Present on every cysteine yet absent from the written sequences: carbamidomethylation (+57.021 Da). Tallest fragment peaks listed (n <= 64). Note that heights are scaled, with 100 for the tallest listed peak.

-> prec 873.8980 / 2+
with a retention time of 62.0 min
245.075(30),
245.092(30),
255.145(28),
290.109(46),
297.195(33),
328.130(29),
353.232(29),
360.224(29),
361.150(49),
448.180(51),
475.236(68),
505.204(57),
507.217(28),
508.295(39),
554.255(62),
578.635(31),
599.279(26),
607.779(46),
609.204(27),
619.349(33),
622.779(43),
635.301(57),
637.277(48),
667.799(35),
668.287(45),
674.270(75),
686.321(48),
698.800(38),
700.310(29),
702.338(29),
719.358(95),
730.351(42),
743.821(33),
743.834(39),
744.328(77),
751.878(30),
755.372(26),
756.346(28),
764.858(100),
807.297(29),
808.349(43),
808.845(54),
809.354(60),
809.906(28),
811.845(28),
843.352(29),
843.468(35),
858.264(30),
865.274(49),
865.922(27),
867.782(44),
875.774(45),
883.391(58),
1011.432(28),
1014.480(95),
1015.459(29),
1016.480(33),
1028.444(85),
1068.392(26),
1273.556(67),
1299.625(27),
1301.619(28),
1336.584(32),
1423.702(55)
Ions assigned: y4 (475.24); y6 (719.36); y9 (1014.48); y12 (1299.63); y15++ (764.86); b3 (290.11); b4 (361.15); b5 (448.18); b6 (505.20); b11 (1028.44); b14++ (686.32); b15++ (743.83); b16++ (808.35); y15-NH3++ (756.35); b11-NH3 (1011.43); b12-H2O++ (554.26); b16++ M+1 (808.85); b16++ M+2 (809.35)
Peptide call: SMAASGN[+0.9840]LGHTPFVDEL 90%
Modifications: deamidation on N7
Calculated monoisotopic mass: 1745.7931 Da
Precursor mass error: -6.6 ppm
Matched intensity: 38%
Backbone bonds with an ion: 11 of 16
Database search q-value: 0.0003

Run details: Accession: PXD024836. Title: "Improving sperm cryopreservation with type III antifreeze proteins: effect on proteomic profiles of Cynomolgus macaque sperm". Sample details: organism: Macaca fascicularis; material: sperm. Digestion was done with trypsin. Run on timsTOF Pro.